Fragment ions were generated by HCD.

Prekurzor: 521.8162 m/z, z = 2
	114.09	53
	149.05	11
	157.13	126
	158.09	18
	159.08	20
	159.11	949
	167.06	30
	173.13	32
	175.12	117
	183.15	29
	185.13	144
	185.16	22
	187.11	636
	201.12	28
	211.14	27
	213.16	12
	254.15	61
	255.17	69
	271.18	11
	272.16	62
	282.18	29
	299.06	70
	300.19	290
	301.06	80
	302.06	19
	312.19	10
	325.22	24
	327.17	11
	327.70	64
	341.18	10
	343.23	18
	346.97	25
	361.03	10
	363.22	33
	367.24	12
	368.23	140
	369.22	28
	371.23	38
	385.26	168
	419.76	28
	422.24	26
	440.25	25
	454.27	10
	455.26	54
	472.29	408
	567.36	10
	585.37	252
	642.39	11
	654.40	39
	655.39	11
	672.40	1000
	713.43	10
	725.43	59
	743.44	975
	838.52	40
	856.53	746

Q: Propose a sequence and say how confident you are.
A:
1. SVLASLSPLR (prob. 99%)

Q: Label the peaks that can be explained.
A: 157.13 internal-LA-CO | 158.09 y1-NH3 | 159.08 internal-AS | 159.11 a2 | 173.13 internal-SL-CO | 175.12 y1 | 183.15 internal-PL-CO | 185.13 internal-LA | 185.16 internal-VL-CO | 187.11 b2 | 201.12 internal-SL | 211.14 internal-PL | 213.16 internal-VL | 254.15 internal-LAS-H2O | 271.18 y2-NH3 | 272.16 internal-LAS | 282.18 b3-H2O | 300.19 b3 | 327.70 y6-H2O^2+ | 343.23 a4 | 363.22 y7-H2O^2+ | 368.23 y3-NH3 | 371.23 b4 | 385.26 y3 | 419.76 y8-H2O^2+ | 440.25 b5-H2O | 455.26 y4-NH3 | 472.29 y4 | 585.37 y5 | 654.40 y6-H2O | 672.40 y6 | 725.43 y7-H2O | 743.44 y7 | 838.52 y8-H2O | 856.53 y8

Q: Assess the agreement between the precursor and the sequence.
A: Calc. m/z 521.8164, error -0.4 ppm.

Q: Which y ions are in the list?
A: y1, y3, y4, y5, y6, y7 and y8.